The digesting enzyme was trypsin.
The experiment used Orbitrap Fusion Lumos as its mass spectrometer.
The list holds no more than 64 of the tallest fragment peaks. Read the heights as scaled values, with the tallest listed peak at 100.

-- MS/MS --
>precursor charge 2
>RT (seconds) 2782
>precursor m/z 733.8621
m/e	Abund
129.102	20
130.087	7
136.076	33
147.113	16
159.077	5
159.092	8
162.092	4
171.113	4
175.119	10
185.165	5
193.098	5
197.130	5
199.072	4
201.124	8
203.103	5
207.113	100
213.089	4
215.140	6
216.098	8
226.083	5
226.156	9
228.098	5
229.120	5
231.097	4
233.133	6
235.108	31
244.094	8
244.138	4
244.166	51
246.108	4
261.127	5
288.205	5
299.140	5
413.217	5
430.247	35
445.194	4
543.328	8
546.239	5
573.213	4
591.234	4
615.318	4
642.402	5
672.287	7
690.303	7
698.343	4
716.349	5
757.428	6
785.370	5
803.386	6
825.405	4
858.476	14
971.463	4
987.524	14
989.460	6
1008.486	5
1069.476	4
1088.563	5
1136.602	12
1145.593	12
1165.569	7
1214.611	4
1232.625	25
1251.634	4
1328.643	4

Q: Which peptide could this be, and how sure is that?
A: SFSGTETN[+0.9840]VIWPK
Posterior probability: 99%

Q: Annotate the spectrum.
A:
- y1, 147.11
- y2, 244.17
- y3, 430.25
- y4, 543.33
- y5, 642.40
- y6, 757.43
- y7, 858.48
- y8, 987.52
- y9, 1088.56
- y10, 1145.59
- y11, 1232.63
- b2, 235.11
- y1-H2O, 129.10
- y1-NH3, 130.09
- y2-H2O, 226.16
- y3-NH3, 413.22
- y11-H2O, 1214.61
- b6-H2O, 591.23
- a2, 207.11
- GT internal, 159.08
- TE-CO internal, 203.10
- TE-H2O internal, 213.09
- SGT-H2O internal, 228.10
- TE internal, 231.10
- SGT internal, 246.11
- ETN[+0.9840]V internal, 445.19
- W immonium, 159.09

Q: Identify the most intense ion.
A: The ion at m/z 207.113 is a2, corresponding to the first 2 residues (SF), charge 1+, minus CO.

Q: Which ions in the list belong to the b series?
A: b2.